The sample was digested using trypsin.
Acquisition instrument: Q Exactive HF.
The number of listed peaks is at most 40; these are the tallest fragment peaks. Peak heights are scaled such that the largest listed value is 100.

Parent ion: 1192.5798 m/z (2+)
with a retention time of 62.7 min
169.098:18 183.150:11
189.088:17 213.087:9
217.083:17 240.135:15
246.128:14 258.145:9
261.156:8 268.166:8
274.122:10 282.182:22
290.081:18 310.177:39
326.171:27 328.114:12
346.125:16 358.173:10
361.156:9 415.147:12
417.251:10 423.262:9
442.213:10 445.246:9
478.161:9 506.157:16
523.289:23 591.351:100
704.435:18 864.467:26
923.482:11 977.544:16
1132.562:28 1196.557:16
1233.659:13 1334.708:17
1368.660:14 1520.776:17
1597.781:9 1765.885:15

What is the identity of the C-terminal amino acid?
The residue is lysine (K).

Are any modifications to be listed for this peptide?
Yes, the peptide is modified: carbamidomethylation on C4 and carbamidomethylation on C14.

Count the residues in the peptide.
Residue count: 20.

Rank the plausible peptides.
SEEC[Carbamidomethyl]LSGTWTQQIC[Carbamidomethyl]LPAIYK
Posterior probability: 0.90

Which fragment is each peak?
591.351 [y5], 310.177 [y2], 864.467 [y7], 282.182 [int(LPA)], 290.081 [int(EC[Carbamidomethyl])], 169.098 [int(PA)], 704.435 [y6], 1520.776 [y12], 1334.708 [y11], 217.083 [b2], 189.088 [a2], 977.544 [y8], 506.157 [b4], 346.125 [b3], 240.135 [int(LSG-18)], 1765.885 [y15], 246.128 [int(C[Carbamidomethyl]L-28)], 1233.659 [y10], 328.114 [b3-18], 358.173 [int(TQQ)], 442.213 [int(C[Carbamidomethyl]LPA)], 274.122 [int(C[Carbamidomethyl]L)], 361.156 [int(C[Carbamidomethyl]LS)], 445.246 [int(PAIY)], 478.161 [a4], 423.262 [y3], 258.145 [int(LSG)]

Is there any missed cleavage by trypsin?
None were missed.